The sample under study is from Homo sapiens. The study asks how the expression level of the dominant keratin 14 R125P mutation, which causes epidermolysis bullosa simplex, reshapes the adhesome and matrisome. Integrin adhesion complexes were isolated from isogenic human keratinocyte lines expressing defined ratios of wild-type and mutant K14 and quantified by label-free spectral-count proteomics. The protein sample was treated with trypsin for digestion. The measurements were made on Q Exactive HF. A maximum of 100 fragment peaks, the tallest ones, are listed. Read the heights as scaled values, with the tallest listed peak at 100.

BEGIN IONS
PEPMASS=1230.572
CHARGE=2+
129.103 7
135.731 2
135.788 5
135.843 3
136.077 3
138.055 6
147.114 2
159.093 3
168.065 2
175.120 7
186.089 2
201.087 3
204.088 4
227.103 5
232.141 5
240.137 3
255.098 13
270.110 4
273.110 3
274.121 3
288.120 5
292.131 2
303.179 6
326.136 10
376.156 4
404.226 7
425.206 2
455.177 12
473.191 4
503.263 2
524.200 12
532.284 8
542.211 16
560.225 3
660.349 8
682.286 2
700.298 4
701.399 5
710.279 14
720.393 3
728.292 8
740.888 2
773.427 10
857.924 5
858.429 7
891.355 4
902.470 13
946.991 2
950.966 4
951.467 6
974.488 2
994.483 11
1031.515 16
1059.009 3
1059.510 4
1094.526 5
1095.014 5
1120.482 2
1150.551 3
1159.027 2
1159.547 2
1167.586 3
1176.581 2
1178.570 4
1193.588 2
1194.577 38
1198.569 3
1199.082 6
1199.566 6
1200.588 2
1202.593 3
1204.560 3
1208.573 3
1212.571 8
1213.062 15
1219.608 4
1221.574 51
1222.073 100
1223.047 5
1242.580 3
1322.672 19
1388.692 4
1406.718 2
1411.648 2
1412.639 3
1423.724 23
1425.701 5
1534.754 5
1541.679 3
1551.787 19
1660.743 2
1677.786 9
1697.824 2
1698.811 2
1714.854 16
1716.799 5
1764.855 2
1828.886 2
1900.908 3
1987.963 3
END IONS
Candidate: [Acetyl]-TEAESWYQTKYEELQQTAGR [85%]
PTMs: acetylation on the N-terminus
Calculated mass: 2459.1241 Da
Backbone bonds with an ion: 19 of 19
Protein's organism: Homo sapiens
Stretches of unproven order: none
Annotated peaks:
mz,ion
136.077,Imm-Y
159.093,Imm-W
175.120,y1+
201.087,int(EA)
232.141,y2+
255.098,b2-H2O+
270.110,int(AES-H2O)
273.110,b2+
274.121,int(SW)
288.120,int(AES)
292.131,int(YQ)
303.179,y3+
326.136,b3-H2O+
404.226,y4+
455.177,b4-H2O+
473.191,b4+
532.284,y5+
542.211,b5-H2O+
560.225,b5+
660.349,y6+
728.292,b6-H2O+
773.427,y7+
857.924,y14++
858.429,y14++ isotope
891.355,b7-H2O+
902.470,y8+
950.966,y15++
951.467,y15++ isotope
994.483,y16++
1031.515,y9+
1059.009,y17++
1059.510,y17++ isotope
1094.526,y18++
1159.027,y19++
1176.581,y10-H2O+
1194.577,y10+
1221.574,parent-H2O++
1222.073,parent-NH3++
1322.672,y11+
1406.718,y12-NH3+
1423.724,y12+
1534.754,y13-NH3+
1551.787,y13+
1697.824,y14-NH3+
1714.854,y14+
1900.908,y15+
1987.963,y16+